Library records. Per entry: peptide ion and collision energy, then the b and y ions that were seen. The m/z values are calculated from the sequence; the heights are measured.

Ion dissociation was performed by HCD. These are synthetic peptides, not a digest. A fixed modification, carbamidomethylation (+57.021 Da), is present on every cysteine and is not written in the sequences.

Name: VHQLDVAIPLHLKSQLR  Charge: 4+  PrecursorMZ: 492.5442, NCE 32
175.1190	4	y1
237.1346	9	b2
252.1505	1	y4++
288.2030	1	y2
297.1557	3	b5++
346.6899	1	b6++
364.5610	10	y9+++
365.1932	10	b3
382.2085	2	b7++
441.2694	39	y7++
478.2773	4	b4
497.8115	9	y8++
503.2936	13	y4
546.3378	100	y9++
593.3042	23	b5
602.8799	12	y10++
631.3886	20	y5
638.3984	8	y11++
692.3726	20	b6
744.4727	20	y6
763.4097	25	b7
881.5316	9	y7
994.6156	2	y8
1091.6683	2	y9

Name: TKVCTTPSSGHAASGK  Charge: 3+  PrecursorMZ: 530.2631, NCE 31
147.1128	10	y1
204.1343	9	y2
230.1499	48	b2
285.6534	11	y6++
291.1663	10	y3
314.1641	9	y7++
329.2183	19	b3
357.6801	12	y8++
362.2034	10	y4
433.2405	21	y5
449.7225	43	y10++
500.2463	20	y11++
570.2994	9	y6
590.2966	7	b5
627.3209	12	y7
630.7855	32	y13++
649.8115	14	b13++
680.3197	37	y14++
691.3444	19	b6
714.3529	22	y8
801.3849	20	y9
898.4377	100	y10
999.4854	14	y11
1100.5331	22	y12

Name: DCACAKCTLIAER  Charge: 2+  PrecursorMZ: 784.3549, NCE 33
175.1190	28	y1
276.0649	46	b2
304.1616	7	y2
347.1020	37	b3
375.1987	34	y3
488.2827	18	y4
495.7737	10	y8++
507.1326	15	b4
531.2922	5	y9++
578.1697	8	b5
601.3668	13	y5
611.3076	36	y10++
646.8261	37	y11++
702.4145	31	y6
706.2647	2	b6
726.8414	50	y12++
862.4451	100	y7
866.2953	6	b7
967.3430	3	b8
990.5401	68	y8
1061.5771	64	y9
1080.4271	4	b9
1193.5111	4	b10
1221.6078	42	y10
1264.5482	1	b11
1292.6449	24	y11
1393.5908	1	b12

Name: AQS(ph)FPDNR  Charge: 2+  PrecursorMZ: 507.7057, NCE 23
175.1190	2	y1
200.1030	61	b2
251.1244	3	y4++
289.1619	27	y2
367.1013	13	b3
404.1888	3	y3
472.1871	16	y7++
501.2416	100	y4
514.1697	3	b4
648.3100	34	y5
726.2495	4	b6
815.3083	72	y6

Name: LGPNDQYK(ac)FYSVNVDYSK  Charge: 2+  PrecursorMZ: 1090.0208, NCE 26
234.1448	12	y2
397.2082	28	y3
497.2354	28	b5
512.2351	52	y4
611.3035	14	y5
725.3464	52	y6
788.3574	28	b7
824.4149	12	y7
911.4469	68	y8
958.4629	14	b8
1004.9680	100	y16++
1033.4788	33	y17++
1074.5103	68	y9
1105.5312	13	b9
1221.5786	94	y10
1268.5946	28	b10
1391.6842	68	y11
1554.7474	33	y12

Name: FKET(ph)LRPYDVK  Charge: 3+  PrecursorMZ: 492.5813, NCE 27
147.1128	22	y1
246.1812	100	y2
276.1707	14	b2
389.2163	3	y6++
405.2133	5	b3
428.2098	10	b6++
445.7584	18	y7++
586.2272	3	b4
600.7867	12	y9++
615.7814	62	b9++
621.3243	12	y5
664.8341	14	y10++
699.3113	1	b5
855.4124	3	b6

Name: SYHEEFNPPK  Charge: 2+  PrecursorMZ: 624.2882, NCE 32
147.1128	3	y1
244.1656	28	y2
251.1026	2	b2
341.2183	75	y3
388.1616	24	b3
454.1827	3	b7++
455.2613	5	y4
499.2405	100	y8++
502.7090	2	b8++
517.2042	11	b4
580.7722	8	y9++
602.3297	5	y5
646.2467	11	b5
731.3723	15	y6
793.3151	10	b6
860.4149	31	y7
907.3581	22	b7
997.4738	12	y8
1004.4108	2	b8

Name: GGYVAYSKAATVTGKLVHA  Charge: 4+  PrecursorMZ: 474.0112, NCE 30
115.0502	16	b2
227.1139	37	y2
278.1135	30	b3
284.1843	2	y5++
312.6950	6	y6++
326.1823	11	y3
363.2189	25	y7++
377.1819	4	b4
399.2434	1	y12+++
412.7531	8	y8++
428.2541	10	y13+++
439.2664	9	y4
448.2191	2	b5
463.2769	6	y9++
482.6086	39	y14+++
498.7955	10	y10++
506.2876	100	y15+++
534.3140	23	y11++
539.3104	70	y16+++
567.3613	4	y5
593.6649	7	y17+++
598.3615	18	y12++
624.3828	26	y6
641.8775	41	y13++
723.4092	36	y14++
725.4304	37	y7
758.9277	39	y15++
808.4620	5	y16++
824.4988	9	y8
925.5466	6	y9
996.5837	6	y10
1067.6207	8	y11

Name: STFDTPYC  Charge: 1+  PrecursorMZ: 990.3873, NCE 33
179.0485	22	y1
189.0870	8	b2
336.1554	2	b3
342.1118	42	y2
439.1646	100	y3
451.1823	3	b4
540.2123	11	y4
552.2300	5	b5

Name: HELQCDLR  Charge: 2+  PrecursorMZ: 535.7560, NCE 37
175.1190	17	y1
267.1088	49	b2
288.2030	100	y2
380.1928	7	b3
403.2299	3	y3
508.2514	5	b4
563.2606	7	y4
668.2820	1	b5
691.3192	16	y5
783.3090	12	b6
804.4033	63	y6
933.4459	53	y7

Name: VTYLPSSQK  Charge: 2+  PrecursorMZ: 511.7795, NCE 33
147.1128	3	y1
201.1234	16	b2
273.6477	4	y5++
275.1714	3	y2
362.2034	9	y3
364.1867	3	b3
449.2354	4	y4
546.2882	100	y5
659.3723	24	y6
822.4356	31	y7
923.4833	14	y8

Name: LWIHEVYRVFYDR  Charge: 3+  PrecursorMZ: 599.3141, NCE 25
175.1190	8	y1
300.1707	36	b2
413.2547	3	b3
428.2272	1	y6++
509.7589	2	y7++
549.2982	2	b8++
550.3137	3	b4
559.2931	5	y8++
598.8324	26	b9++
623.8144	17	y9++
672.3666	1	b10++
679.3562	2	b5
692.3439	66	y10++
699.3461	1	y5
748.8859	100	y11++
811.4117	7	b12++
841.9255	16	y12++

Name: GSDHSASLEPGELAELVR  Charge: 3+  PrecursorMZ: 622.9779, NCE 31
175.1190	14	y1
274.1874	8	y2
350.7213	2	y6++
387.2714	14	y3
397.1466	6	b4
442.6909	2	b9++
484.1786	11	b5
492.2797	100	y9++
516.3140	33	y4
519.7280	4	b11++
555.2158	16	b6
584.2493	4	b12++
587.3511	81	y5
640.7913	2	b13++
642.2478	23	b7
676.3099	1	b14++
700.4352	49	y6
755.3318	28	b8
829.4778	24	y7
884.3745	80	b9
886.4993	55	y8
983.5520	72	y9
1038.4487	3	b11
1112.5946	1	y10
1167.4912	7	b12